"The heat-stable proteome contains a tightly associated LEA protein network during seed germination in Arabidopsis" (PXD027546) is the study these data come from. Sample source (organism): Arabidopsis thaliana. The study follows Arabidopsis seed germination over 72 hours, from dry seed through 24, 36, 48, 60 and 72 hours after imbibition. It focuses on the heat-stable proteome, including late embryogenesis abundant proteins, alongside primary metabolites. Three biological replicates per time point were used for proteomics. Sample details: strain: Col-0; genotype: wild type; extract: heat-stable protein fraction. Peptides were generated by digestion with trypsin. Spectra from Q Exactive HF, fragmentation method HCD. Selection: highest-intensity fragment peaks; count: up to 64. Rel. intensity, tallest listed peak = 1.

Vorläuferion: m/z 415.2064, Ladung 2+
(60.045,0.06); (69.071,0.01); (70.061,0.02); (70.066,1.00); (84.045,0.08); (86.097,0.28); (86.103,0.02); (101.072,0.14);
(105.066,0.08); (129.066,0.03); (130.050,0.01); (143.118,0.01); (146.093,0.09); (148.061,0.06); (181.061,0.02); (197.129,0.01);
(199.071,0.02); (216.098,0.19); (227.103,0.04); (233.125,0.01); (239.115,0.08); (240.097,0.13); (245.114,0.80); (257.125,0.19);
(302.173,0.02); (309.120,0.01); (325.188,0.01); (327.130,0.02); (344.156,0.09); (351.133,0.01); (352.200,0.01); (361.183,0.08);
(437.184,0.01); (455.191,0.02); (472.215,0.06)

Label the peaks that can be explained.
148.061 (y_1), 245.114 (y_2), 216.098 (b_2), 344.156 (b_3), 472.215 (b_4), 130.050 (y_1-H2O), 227.103 (y_2-H2O), 199.071 (b_2-NH3), 327.130 (b_3-NH3), 455.191 (b_4-NH3), 60.045 (a_1), 257.125 (internal QQ), 70.066 (imm. P), 84.045 (imm. E-H2O), 86.097 (imm. L/I), 101.072 (imm. Q)

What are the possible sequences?
SQQQIPE
P(correct): 90%
Runners-up: SQQQLPE [5%]
The I/L forms fit the peaks equally well.

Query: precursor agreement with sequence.
The m/z calculates to 415.2061, so the error is +0.6 ppm.

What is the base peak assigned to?
The annotation at m/z 70.066 is imm. P, which stands for the immonium ion of proline.